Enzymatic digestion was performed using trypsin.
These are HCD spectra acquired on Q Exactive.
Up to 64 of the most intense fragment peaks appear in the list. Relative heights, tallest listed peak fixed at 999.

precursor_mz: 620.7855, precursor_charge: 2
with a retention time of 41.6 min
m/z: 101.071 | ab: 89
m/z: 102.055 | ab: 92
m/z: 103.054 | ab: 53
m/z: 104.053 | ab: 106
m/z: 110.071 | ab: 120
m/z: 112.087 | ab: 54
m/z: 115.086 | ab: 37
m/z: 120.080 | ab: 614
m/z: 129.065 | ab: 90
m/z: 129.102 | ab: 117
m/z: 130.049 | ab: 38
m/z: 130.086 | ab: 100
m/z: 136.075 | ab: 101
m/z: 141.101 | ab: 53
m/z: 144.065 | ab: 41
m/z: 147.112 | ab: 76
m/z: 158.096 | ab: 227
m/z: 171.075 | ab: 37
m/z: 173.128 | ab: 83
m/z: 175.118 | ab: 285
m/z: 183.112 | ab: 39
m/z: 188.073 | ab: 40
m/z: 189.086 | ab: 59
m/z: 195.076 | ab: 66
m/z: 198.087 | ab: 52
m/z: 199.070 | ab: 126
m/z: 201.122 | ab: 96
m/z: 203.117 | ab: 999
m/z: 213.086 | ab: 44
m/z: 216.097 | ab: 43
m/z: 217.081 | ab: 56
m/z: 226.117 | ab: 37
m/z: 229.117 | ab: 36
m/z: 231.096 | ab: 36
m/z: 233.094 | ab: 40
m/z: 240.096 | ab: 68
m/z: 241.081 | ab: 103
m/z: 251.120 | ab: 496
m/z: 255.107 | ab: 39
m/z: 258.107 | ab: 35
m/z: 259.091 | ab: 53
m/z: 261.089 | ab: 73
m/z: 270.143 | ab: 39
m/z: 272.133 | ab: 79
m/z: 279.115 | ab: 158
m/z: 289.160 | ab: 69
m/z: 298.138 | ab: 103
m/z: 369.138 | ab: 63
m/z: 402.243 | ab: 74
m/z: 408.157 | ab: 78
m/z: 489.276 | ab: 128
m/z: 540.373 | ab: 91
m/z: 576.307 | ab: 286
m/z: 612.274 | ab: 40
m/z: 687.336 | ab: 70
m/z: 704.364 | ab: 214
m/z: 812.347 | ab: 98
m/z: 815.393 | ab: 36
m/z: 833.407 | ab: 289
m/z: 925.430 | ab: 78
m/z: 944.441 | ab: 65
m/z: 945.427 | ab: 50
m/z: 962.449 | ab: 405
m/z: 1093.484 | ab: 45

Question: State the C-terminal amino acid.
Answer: It is arginine (R).

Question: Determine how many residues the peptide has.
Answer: Residue count: 10.

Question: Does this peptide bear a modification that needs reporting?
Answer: No, none to report.

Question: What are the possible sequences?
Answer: {"FMEEQSSLNR": 0.99}

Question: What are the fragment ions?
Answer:
101.071 Imm-Q
102.055 Imm-E
104.053 Imm-M
112.087 Imm-R-NH3
120.080 Imm-F
173.128 internal SL-CO
175.118 y(1)+
183.112 internal SL-H2O
198.087 internal QS-H2O
201.122 internal SL
216.097 internal QS
231.096 internal EE-CO
233.094 internal ME-CO
240.096 internal EQ-H2O
241.081 internal EE-H2O
251.120 a(2)+
258.107 internal EQ
259.091 internal EE
261.089 internal ME
272.133 y(2)-NH3+
279.115 b(2)+
289.160 y(2)+
402.243 y(3)+
408.157 b(3)+
489.276 y(4)+
576.307 y(5)+
612.274 parent-NH3++
687.336 y(6)-NH3+
704.364 y(6)+
815.393 y(7)-H2O+
833.407 y(7)+
944.441 y(8)-H2O+
945.427 y(8)-NH3+
962.449 y(8)+
1093.484 y(9)+

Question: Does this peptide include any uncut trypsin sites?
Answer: None.

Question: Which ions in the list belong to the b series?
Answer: b2 and b3.

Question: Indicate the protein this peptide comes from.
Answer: Bm5434 (Bm5434, A0A0H5SIG3), residues 184 to 193; it is shared, with other genes numbering 2.